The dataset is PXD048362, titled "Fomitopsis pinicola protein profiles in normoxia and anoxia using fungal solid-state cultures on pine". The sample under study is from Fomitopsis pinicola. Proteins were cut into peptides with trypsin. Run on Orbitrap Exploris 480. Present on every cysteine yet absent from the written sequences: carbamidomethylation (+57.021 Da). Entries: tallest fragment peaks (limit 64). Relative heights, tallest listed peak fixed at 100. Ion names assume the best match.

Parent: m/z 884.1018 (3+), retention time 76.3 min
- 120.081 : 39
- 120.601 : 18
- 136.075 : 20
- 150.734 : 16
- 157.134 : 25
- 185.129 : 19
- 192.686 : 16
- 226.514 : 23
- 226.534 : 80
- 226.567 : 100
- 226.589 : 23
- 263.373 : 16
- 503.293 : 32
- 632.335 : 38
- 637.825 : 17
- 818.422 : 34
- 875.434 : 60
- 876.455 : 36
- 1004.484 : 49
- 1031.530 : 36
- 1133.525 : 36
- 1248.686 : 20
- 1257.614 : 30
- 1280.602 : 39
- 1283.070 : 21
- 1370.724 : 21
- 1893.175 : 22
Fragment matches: 120.081: immonium F | 157.134: a2 | 185.129: b2 | 503.293: y5 | 632.335: y6 | 818.422: y7 | 875.434: y8 | 1004.484: y9 | 1031.530: b11 | 1133.525: y10 | 1257.614: b13 | 1280.602: y11 | 1370.724: b14
Call: LAAAVAHPGENPELFEEGWEGALSR (confidence 90%)
PTMs: none
Elemental formula: C118H176N32O38
Monoisotopic mass: 2649.2823 Da
Matched intensity: 52%
Cleavages seen: 10 of 24
Protein: Coatomer subunit beta' (FOMPIDRAFT_159804, S8FRH1)